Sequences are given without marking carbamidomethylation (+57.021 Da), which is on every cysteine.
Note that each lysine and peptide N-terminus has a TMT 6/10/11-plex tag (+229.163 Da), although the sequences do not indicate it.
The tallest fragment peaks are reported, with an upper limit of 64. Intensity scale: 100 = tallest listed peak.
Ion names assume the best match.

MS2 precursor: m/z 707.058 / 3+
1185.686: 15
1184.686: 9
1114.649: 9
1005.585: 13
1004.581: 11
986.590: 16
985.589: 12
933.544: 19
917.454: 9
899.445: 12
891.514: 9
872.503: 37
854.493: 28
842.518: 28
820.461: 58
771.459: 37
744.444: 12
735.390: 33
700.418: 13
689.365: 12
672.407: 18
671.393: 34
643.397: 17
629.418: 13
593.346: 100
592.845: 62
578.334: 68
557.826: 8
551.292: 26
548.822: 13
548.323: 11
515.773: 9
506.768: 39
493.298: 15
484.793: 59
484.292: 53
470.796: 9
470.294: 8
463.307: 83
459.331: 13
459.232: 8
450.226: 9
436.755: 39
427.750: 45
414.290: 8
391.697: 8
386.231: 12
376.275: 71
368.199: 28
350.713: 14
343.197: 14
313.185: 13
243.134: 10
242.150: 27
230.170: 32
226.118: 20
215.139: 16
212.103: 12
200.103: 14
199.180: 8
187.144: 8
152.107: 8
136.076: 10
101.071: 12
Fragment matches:
y1	376.28
y4	735.39
y4^2	368.20
b6	917.45
y4-CH4SO	671.39
y9-H2O	1184.69
y9-NH3	1185.69
y9-H2O^2	592.85
y9-NH3^2	593.35
b6-H2O	899.45
internal-AVA	242.15
cleaved tag	230.17
Top candidate: TDTPWSLAVAIPM(ox)DK
Estimated confidence: 60%
Alternatives: n/a
Observed mass: 2118.152 Da
Another precursor seems to contribute: ALTQGATLQAILEDSK (3+, m/z 706.41): b2 414.29, y2 463.31, y3 578.33, b4 643.40, b5 700.42, b6 771.46, y5 820.46, b7 872.50, y6 933.54, b8 985.59, y7 1004.58

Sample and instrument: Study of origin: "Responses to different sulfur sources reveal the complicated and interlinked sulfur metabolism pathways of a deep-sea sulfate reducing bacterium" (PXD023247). The sample is from Oceanidesulfovibrio marinus. The sample: run type: fraction series; strain: CS1; material: cells. Proteins were proteolysed with trypsin. How were the spectra acquired? On Q Exactive Plus, using HCD.